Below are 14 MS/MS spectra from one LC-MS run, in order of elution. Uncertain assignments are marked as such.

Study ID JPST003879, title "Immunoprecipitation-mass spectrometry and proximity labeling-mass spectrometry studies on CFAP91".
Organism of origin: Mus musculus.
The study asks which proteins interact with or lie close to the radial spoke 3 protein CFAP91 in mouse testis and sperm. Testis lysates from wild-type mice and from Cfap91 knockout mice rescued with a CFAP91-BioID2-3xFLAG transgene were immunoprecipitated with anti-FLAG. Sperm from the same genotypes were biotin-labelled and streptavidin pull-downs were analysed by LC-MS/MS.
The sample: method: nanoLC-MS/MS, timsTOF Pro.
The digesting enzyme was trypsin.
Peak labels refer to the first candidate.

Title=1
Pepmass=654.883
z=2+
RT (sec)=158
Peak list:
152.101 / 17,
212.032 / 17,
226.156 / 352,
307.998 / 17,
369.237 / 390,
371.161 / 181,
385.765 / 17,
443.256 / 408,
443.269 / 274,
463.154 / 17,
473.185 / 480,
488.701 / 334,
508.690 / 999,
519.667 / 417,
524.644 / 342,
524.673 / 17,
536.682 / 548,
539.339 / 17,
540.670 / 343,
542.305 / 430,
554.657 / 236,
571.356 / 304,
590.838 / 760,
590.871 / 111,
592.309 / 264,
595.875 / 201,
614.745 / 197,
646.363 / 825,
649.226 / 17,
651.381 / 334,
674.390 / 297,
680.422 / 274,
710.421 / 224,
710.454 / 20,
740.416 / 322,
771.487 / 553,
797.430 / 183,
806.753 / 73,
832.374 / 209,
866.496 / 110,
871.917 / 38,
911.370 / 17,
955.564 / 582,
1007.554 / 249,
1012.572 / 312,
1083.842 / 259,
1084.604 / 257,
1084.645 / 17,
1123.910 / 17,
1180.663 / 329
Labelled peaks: none made
Peptide call: unknown

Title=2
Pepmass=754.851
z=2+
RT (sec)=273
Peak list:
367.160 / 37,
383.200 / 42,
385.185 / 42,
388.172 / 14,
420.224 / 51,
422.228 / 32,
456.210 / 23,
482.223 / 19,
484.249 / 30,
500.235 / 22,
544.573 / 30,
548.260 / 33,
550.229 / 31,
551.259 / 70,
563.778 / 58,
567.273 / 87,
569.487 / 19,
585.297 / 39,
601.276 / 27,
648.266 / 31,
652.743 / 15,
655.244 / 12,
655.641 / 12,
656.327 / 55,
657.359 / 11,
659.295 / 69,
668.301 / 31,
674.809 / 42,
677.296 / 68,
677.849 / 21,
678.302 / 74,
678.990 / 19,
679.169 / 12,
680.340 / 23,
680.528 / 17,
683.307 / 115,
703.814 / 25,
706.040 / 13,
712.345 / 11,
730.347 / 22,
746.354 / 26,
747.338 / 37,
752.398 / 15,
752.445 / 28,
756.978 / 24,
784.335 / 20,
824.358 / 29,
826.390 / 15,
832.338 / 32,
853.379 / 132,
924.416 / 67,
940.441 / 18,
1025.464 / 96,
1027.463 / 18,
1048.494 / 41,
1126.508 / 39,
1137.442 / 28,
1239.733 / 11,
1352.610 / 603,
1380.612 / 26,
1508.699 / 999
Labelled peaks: y4 (420.22), y5 (551.26), y8 (853.38), y9 (924.42), y10 (1025.46), y11 (1126.51), y13 (1352.61), b4 (484.25), b5 (585.30), b6 (656.33), y6-NH3 (648.27), y13-NH3^2 (668.30), b5-H2O (567.27), b8-H2O (826.39), b9-H2O (940.44), parent-NH3^2 (746.35), parent (1508.70), internal PETTA (500.24)
Peptide call: (+57.02)-VPETTATSNMSGTR (prob. 90%)
Protein's organism: Mus musculus

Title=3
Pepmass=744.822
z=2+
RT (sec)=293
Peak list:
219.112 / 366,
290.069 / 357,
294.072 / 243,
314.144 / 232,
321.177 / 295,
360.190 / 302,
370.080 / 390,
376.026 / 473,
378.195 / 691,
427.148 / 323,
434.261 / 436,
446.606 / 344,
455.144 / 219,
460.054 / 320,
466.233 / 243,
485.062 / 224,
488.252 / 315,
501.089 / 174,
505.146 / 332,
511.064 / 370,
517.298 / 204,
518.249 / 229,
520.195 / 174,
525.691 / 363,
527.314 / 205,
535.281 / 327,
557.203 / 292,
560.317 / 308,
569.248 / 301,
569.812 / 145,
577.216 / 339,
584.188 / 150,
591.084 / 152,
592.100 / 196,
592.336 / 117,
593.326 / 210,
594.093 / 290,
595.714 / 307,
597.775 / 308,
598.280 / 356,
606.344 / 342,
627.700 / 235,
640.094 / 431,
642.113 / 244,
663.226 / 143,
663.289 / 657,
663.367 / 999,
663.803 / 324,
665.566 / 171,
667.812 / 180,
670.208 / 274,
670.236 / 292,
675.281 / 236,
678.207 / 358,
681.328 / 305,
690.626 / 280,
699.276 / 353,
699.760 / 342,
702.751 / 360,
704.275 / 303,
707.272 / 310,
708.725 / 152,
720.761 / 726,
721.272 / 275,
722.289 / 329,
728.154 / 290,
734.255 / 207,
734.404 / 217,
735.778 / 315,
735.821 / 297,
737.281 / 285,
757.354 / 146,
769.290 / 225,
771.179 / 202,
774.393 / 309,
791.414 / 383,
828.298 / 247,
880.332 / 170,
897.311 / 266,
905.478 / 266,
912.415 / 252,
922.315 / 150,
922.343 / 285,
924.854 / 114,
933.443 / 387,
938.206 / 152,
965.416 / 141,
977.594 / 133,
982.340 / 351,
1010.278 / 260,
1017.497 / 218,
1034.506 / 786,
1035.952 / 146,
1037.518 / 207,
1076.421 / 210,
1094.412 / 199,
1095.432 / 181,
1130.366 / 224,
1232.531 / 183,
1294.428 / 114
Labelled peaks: none made
Peptide call: unassigned

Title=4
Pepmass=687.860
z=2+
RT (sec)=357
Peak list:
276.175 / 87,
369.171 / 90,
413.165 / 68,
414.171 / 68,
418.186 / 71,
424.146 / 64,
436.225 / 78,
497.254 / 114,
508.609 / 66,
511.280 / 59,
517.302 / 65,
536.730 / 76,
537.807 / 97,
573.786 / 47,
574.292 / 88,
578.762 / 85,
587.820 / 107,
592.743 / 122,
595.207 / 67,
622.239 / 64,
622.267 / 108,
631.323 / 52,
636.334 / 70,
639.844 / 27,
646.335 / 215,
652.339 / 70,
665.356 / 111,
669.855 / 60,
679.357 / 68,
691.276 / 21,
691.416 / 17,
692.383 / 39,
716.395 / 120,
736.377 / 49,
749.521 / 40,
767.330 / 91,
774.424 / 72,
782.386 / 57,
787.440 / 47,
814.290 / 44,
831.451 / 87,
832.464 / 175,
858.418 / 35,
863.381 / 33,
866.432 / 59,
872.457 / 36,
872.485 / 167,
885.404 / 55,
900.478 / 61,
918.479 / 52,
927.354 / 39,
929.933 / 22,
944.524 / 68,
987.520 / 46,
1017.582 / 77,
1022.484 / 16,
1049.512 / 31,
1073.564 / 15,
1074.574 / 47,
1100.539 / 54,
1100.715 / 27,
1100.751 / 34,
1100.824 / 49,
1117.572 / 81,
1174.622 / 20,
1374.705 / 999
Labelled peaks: y4 (517.30), y5 (646.34), y6 (831.45), y7 (944.52), y8 (1073.56), y9 (1174.62), y9^2 (587.82), y10^2 (652.34), b7 (858.42), b9 (1100.54), b4-H2O (413.17), parent-NH3^2 (679.36), parent (1374.71)
Peptide call: AETELK(+57.02)ELEQK (prob. 70%)

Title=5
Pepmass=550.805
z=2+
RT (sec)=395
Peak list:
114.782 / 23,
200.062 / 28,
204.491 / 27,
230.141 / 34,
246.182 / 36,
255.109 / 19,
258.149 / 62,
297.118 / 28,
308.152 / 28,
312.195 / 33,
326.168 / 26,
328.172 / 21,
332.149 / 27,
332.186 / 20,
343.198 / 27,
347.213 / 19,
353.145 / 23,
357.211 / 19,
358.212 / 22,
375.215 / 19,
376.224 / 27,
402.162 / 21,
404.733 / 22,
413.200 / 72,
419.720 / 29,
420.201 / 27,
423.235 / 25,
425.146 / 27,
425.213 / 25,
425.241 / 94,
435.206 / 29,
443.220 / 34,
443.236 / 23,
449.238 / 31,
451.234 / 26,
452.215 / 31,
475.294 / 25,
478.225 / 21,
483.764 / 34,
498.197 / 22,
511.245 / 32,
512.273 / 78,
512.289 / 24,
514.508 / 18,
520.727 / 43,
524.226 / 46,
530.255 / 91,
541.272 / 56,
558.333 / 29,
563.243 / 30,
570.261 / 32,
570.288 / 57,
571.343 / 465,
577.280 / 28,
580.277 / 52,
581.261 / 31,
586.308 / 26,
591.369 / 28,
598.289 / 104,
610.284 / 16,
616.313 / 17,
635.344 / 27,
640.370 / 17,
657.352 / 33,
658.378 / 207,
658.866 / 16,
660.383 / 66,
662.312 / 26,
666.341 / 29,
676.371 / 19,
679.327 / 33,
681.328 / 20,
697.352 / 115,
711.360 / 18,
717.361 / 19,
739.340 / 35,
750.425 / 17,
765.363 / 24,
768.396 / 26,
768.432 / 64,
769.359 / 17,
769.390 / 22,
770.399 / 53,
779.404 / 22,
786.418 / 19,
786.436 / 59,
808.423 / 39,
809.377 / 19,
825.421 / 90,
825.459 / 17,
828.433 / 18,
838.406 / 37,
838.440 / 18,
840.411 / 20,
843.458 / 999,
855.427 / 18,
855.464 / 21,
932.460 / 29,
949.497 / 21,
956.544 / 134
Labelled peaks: y2 (246.18), y5 (571.34), y6 (658.38), y7 (786.44), y8 (843.46), y9 (956.54), b2 (258.15), b4 (443.22), b5 (530.26), b8 (855.43), y3-H2O (357.21), y6-H2O (640.37), y7-H2O (768.43), y8-H2O (825.46), b4-H2O (425.21), b6-NH3 (610.28), b8-NH3 (838.41), internal PVEV (425.24)
Peptide call: (+57.02)-SLGQSPVEVK (prob. 80%)

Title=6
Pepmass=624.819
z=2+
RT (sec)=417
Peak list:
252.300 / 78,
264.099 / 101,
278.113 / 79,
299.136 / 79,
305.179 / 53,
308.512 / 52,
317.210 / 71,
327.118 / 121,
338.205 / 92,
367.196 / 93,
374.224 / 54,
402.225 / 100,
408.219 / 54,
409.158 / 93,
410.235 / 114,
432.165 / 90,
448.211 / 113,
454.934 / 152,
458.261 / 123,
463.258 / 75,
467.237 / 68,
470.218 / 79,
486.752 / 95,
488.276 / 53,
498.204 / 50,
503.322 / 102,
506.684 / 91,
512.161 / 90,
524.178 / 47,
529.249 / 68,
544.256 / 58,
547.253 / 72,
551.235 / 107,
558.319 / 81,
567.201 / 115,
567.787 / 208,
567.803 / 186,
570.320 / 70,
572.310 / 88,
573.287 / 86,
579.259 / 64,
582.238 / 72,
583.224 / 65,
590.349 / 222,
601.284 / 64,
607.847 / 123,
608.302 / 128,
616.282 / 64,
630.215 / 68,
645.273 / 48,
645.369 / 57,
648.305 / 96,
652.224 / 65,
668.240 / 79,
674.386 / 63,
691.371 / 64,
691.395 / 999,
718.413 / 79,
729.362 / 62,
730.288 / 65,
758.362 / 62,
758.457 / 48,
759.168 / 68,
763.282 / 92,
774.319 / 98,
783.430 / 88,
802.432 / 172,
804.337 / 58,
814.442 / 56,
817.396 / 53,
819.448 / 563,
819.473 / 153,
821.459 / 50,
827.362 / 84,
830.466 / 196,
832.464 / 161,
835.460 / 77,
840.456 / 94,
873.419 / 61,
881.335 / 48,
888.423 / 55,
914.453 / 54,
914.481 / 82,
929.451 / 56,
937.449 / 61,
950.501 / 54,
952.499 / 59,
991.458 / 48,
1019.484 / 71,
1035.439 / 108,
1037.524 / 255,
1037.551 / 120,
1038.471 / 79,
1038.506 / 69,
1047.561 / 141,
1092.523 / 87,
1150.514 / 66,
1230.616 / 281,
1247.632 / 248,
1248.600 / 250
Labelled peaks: y5 (503.32), y6 (590.35), y7 (691.40), y8 (819.45), y8^2 (410.24), y9 (950.50), y10 (1037.52), y11^2 (567.79), b3 (299.14), y8-NH3 (802.43), y9-NH3^2 (467.24), b8-H2O (827.36)
Peptide call: NPSMQTSVSLGK (prob. 99%)
Protein's organism: Mus musculus

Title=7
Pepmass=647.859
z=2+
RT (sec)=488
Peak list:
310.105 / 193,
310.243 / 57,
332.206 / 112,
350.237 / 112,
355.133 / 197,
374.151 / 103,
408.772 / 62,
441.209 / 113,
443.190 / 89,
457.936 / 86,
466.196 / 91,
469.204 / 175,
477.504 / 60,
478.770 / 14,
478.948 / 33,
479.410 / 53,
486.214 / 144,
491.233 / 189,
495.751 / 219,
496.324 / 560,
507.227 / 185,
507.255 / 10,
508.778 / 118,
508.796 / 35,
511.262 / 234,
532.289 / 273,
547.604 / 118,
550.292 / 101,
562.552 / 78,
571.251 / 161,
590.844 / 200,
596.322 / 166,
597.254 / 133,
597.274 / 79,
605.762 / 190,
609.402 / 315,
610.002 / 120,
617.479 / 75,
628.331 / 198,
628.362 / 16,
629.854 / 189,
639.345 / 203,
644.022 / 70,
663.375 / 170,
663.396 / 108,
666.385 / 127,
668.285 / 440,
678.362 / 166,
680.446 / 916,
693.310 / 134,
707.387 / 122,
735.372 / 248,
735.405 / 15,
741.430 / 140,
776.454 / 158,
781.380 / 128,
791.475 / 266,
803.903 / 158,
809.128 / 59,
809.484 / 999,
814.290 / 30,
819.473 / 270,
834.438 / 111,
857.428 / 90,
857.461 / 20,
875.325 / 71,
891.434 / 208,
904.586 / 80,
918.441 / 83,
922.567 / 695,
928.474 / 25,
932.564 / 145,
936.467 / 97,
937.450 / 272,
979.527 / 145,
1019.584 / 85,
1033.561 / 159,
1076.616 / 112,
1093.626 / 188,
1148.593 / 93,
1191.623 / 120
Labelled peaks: none made
Peptide call: no reliable match

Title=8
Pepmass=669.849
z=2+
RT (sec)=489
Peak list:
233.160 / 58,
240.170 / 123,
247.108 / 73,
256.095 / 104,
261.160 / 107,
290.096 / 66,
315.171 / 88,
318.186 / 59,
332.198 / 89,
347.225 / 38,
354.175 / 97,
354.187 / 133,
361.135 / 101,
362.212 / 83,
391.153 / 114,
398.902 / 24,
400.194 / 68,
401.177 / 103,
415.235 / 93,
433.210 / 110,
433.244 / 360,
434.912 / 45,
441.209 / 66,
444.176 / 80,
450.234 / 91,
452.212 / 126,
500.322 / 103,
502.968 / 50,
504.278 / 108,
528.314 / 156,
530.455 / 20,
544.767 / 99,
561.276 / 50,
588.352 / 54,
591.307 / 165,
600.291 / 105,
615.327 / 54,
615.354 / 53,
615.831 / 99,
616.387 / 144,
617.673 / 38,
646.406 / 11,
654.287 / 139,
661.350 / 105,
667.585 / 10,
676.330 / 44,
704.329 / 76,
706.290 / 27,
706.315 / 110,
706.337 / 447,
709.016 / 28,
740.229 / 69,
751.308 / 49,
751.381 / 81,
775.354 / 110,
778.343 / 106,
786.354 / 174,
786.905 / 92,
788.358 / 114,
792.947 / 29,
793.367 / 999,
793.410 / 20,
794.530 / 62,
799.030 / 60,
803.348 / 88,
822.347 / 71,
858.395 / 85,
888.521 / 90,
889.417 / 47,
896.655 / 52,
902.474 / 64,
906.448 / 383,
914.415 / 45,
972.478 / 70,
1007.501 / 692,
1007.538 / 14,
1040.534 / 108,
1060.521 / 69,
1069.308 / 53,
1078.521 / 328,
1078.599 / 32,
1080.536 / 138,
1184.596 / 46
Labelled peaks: none made
Peptide call: no peptide assigned

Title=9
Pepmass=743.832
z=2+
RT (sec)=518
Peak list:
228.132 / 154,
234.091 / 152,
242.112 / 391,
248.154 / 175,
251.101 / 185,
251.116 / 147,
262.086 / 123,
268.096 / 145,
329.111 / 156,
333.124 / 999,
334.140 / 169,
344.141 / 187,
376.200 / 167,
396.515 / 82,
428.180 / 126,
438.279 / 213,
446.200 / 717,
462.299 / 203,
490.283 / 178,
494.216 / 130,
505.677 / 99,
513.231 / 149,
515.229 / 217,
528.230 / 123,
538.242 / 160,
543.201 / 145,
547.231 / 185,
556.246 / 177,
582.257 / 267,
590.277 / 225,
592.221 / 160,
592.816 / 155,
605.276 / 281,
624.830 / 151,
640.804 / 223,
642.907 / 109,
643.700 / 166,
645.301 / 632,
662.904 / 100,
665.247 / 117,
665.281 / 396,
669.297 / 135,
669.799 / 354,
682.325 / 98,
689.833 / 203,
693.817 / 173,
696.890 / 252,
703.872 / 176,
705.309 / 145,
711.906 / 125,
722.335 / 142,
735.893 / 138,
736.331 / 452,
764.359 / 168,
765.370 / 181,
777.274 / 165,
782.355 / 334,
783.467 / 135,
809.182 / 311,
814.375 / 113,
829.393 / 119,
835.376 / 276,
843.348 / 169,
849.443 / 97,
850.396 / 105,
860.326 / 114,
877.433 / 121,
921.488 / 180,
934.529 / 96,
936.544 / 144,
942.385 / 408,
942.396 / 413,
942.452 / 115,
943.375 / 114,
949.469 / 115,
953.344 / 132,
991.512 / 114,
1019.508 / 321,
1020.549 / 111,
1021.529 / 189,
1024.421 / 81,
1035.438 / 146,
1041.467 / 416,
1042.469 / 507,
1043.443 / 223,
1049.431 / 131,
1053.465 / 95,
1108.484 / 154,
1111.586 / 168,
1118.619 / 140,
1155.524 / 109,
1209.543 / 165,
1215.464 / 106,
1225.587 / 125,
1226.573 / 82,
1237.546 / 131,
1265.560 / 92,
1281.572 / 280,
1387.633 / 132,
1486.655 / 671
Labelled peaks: y7 (645.30), y8 (782.36), y9 (942.40), y10 (1041.47), y12 (1225.59), b2 (262.09), b3 (333.12), b4 (446.20), b6 (705.31), b9 (1053.47), b11 (1209.54), b11^2 (605.28), b12^2 (640.80), b13^2 (669.30), y10-NH3 (1024.42), b9-H2O (1035.44), b10-NH3^2 (547.23), a2 (234.09), parent (1486.66), internal VC(+57.02)HP (494.22), y10 M+1 (1042.47)
Peptide call: TC(+57.02)AIVC(+57.02)HPNGVAGM (prob. 99%)
Protein's organism: Mus musculus

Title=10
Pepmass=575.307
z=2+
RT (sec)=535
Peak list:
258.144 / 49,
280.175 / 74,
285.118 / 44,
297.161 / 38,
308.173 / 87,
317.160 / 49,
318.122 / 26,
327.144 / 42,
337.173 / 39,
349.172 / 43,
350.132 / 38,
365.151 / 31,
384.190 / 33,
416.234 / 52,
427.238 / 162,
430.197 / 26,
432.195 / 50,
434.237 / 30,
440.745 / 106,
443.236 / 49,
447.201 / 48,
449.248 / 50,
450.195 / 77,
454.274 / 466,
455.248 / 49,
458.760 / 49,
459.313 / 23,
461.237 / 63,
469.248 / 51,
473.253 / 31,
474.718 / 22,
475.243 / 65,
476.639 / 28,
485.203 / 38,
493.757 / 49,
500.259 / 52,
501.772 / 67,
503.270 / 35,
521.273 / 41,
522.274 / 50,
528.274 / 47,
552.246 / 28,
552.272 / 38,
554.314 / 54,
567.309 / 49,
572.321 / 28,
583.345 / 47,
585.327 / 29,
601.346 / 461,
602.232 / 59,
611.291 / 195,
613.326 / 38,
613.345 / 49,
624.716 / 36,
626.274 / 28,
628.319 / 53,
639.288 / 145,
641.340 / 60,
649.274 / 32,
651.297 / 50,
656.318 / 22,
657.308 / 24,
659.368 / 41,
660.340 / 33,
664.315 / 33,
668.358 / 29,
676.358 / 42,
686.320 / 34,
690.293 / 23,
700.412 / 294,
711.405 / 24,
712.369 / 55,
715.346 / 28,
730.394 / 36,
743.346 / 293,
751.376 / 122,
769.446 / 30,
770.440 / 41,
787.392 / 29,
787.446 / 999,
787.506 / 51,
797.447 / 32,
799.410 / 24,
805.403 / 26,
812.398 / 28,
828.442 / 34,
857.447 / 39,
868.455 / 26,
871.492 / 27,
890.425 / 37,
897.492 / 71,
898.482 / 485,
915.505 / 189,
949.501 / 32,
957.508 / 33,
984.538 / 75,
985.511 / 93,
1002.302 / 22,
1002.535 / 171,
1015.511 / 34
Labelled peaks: y3 (454.27), y4 (601.35), y5 (700.41), y6 (787.45), y7 (915.51), y8 (1002.54), y8^2 (501.77), b4 (450.20), y7-H2O (897.49), y7-NH3 (898.48), y7-H2O^2 (449.25), y8-NH3 (985.51), internal H(+57.02)L-CO (280.18), internal H(+57.02)L (308.17)
Peptide call: FSQSVFH(+57.02)LK (prob. 75%)

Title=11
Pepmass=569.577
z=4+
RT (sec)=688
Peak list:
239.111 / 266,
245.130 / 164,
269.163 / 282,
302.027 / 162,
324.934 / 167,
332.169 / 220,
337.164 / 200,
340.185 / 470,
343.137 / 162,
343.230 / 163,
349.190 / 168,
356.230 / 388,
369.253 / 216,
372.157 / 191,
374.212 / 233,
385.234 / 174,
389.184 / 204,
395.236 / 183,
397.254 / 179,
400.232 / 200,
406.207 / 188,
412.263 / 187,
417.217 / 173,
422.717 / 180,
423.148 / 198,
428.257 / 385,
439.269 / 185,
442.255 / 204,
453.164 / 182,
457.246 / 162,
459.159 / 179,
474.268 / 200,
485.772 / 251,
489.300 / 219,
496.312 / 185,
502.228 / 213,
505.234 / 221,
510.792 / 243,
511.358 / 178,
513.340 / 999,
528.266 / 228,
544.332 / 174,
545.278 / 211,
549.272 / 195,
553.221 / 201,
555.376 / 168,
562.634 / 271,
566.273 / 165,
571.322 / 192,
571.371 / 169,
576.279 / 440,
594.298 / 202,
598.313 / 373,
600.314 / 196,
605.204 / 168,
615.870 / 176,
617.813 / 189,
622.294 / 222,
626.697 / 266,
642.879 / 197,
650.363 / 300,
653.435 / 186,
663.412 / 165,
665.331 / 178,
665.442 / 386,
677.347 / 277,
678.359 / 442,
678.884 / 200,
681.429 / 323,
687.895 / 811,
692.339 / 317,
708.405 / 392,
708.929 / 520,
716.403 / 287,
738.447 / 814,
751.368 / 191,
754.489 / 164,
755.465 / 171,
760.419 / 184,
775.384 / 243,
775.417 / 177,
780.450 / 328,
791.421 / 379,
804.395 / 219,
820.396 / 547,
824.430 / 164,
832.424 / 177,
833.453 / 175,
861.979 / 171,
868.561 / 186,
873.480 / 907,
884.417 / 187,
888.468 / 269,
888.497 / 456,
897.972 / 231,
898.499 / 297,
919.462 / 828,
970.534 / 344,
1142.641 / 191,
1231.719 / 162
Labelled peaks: none made
Peptide call: not identified

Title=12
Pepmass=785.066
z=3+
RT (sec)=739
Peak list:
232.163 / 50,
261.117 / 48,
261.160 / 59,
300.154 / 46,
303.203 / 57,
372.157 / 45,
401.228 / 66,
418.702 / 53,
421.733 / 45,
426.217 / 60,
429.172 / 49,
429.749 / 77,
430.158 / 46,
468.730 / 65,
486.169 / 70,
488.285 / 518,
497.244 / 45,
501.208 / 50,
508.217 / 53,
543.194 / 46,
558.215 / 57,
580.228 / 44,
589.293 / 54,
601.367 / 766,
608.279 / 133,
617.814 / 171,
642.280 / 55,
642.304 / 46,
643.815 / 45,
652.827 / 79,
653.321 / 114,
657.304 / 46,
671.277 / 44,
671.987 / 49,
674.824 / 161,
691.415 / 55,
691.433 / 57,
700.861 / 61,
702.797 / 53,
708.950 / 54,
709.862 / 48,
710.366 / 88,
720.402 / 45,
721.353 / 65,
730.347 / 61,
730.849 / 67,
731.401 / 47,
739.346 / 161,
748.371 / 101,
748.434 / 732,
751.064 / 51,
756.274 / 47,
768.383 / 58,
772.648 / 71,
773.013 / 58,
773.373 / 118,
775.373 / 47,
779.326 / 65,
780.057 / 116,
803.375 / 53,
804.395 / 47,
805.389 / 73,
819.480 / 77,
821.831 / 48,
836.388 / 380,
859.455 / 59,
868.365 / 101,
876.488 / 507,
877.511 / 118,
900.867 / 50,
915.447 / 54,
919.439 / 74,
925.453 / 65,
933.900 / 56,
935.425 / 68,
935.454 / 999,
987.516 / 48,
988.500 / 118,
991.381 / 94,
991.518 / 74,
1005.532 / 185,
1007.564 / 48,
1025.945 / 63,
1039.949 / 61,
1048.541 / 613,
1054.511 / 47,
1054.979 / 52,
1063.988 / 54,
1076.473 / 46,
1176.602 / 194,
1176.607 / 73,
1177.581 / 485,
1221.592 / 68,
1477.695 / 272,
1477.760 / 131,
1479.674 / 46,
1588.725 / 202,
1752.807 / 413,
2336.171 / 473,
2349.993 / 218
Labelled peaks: y6 (721.35), y10 (1177.58), y10^2 (589.29), y11^2 (653.32), b6 (836.39), b6^2 (418.70), b7 (935.45), b8 (1048.54), b9 (1176.60), b10^2 (652.83), b11^2 (709.86), y7-H2O (804.40), y7-NH3 (805.39), b4-H2O (558.22), b10-H2O^2 (643.82), b11-H2O^2 (700.86), internal FVLQ (488.29)
Peptide call: MC(+57.02)R(+14.02)NIFVLQQNLTNITMSR (prob. 35%)

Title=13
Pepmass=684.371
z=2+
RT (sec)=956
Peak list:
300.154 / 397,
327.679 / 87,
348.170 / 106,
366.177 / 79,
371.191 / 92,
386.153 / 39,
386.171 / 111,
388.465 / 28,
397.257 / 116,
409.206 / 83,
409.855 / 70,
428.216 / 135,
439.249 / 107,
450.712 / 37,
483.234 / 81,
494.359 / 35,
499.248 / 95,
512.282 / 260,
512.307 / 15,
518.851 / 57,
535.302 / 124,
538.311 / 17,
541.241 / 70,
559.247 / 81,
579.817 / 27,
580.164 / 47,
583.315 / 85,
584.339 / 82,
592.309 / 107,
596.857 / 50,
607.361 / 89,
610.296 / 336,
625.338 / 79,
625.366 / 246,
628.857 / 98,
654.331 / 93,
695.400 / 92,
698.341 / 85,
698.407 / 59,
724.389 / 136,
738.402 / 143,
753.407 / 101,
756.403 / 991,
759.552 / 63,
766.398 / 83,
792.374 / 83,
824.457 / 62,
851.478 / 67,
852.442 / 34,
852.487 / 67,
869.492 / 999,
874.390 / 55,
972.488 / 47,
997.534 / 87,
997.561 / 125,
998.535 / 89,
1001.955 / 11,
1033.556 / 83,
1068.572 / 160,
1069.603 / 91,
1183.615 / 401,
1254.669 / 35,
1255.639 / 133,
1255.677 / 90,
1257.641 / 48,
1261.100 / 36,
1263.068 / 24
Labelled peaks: y3 (397.26), y4 (512.28), y5 (625.37), y6 (756.40), y7 (869.49), y8 (997.56), y9 (1068.57), y10 (1183.62), y10^2 (592.31), y11 (1254.67), b3 (300.15), b4 (371.19), b5 (499.25), y5-H2O (607.36), y6-H2O (738.40), y7-H2O (851.48), y10-H2O^2 (583.32), internal LDH (366.18), internal DAQI (428.22), y7-H2O M+1 (852.49)
Peptide call: LADAQIMLDHLK (prob. 99%)
Protein's organism: Mus musculus

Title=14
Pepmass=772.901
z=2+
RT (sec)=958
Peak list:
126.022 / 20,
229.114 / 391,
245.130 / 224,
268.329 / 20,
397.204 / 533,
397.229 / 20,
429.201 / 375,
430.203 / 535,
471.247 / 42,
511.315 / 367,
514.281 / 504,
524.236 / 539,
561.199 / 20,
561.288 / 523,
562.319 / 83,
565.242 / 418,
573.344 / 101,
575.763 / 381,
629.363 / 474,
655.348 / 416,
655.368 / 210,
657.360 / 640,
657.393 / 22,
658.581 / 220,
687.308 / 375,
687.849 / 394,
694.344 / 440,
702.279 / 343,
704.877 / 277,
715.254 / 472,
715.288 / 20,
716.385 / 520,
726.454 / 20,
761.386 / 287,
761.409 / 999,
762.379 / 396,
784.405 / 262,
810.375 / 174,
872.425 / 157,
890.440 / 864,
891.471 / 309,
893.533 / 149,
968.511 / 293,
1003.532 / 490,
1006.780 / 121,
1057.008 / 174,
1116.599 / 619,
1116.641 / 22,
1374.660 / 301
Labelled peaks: y4 (561.29), y6 (761.41), y7 (890.44), y8 (1003.53), y9 (1116.60), y11^2 (687.85), b4 (429.20), b6 (655.37), b7 (784.41), y7-H2O (872.43), internal VEEL (471.25)
Peptide call: AVEELLESLDLE(+57.02)K (prob. 35%); alternatively AVEELLESLD(+57.02)LEK (prob. 35%)